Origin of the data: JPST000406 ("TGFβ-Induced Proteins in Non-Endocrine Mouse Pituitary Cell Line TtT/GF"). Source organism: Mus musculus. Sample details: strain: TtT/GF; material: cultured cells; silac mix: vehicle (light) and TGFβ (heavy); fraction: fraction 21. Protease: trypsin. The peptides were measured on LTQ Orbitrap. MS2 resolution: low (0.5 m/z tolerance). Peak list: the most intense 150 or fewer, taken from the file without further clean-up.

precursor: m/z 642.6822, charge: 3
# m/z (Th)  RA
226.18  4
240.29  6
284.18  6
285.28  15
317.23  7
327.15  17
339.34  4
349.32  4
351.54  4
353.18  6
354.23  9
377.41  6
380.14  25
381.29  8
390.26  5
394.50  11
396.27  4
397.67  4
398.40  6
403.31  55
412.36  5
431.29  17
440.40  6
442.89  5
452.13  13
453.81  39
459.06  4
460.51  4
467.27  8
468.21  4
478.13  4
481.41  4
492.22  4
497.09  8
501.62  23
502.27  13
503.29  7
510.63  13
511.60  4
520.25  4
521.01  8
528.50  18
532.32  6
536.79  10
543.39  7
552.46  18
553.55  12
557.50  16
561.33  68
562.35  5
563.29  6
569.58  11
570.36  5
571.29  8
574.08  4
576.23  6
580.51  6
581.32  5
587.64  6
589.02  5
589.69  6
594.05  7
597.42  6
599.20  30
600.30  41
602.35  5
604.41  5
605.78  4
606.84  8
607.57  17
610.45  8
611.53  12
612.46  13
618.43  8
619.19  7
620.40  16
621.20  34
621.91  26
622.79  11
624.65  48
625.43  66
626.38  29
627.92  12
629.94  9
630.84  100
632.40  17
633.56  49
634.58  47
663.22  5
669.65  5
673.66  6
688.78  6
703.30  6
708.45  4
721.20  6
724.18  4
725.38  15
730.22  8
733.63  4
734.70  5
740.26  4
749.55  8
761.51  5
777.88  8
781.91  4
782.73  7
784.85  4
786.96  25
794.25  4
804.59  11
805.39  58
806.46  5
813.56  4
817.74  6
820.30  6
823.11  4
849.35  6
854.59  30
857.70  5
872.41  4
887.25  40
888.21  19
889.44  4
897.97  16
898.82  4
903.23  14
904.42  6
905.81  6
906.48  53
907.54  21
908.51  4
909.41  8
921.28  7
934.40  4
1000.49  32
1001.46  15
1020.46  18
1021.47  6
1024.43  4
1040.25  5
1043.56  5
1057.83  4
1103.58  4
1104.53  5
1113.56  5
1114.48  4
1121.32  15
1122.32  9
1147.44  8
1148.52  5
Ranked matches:
#1 LSGSNPYTTVTPQIINSK(+6.02) - 0.99
Mods: a heavy SILAC label on K18
Elemental formula: C78[13C]6H138N22O29
Calculated monoisotopic mass: 1925.0201 Da
Error: +2.4 ppm
Residues the ladder does not order: L1-T8, T9-V10, N16-S17
Labelled peaks: [(561.33, "b11^2"), (805.39, "y7"), (403.31, "y7^2"), (906.48, "y8"), (887.25, "b17^2"), (453.81, "y8^2"), (786.96, "b15^2"), (907.54, "y8 13C"), (552.46, "b11-18^2"), (1020.46, "b10"), (327.15, "b4-18"), (510.63, "b10^2"), (354.23, "y3"), (467.27, "y4"), (777.88, "b15-18^2"), (580.51, "y5"), (820.30, "b8"), (1021.47, "b10 13C"), (806.46, "y7 13C"), (708.45, "y6")]